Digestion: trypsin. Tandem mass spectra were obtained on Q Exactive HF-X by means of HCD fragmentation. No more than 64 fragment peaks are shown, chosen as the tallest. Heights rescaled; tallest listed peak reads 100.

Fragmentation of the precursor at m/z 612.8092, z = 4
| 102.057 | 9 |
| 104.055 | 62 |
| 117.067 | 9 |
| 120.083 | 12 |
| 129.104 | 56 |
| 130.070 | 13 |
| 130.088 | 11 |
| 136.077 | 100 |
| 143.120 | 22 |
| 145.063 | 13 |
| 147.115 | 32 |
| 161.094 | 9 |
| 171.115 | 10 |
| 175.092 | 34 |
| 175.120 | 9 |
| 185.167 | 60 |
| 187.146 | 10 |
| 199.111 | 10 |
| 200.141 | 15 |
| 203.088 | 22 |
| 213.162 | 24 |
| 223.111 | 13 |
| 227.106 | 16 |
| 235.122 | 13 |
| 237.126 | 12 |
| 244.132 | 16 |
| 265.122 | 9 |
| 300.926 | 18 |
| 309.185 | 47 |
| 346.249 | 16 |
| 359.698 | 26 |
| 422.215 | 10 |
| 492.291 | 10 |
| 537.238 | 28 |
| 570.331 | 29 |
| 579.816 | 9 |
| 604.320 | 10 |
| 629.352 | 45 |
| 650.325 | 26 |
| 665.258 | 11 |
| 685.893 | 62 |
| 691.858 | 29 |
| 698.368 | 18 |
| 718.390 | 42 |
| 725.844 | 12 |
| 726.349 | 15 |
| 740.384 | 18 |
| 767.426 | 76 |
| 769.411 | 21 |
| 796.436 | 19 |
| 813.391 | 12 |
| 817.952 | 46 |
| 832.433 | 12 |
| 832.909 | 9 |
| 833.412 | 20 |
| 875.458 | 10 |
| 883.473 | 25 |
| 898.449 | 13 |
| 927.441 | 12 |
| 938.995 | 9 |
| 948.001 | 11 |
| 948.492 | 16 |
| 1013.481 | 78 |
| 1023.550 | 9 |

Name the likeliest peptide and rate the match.
MATSYEMTYIVRPDLESDAKK (prob. 99%)

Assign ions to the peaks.
147.115 y1
346.249 y3
579.816 y10^2
629.352 y11^2
685.893 y12^2
767.426 y13^2
817.952 y14^2
883.473 y15^2
948.001 y16^2
203.088 b2
129.104 y1-H2O
130.088 y1-NH3
938.995 y16-H2O^2
175.092 a2
102.057 imm. E
104.055 imm. M
136.077 imm. Y
Likely interfering peptide: LVDEAYNFVR (2+), giving y1 175.120, b2 213.162, y5 698.368, y6 769.411, y7 898.449, y8 1013.481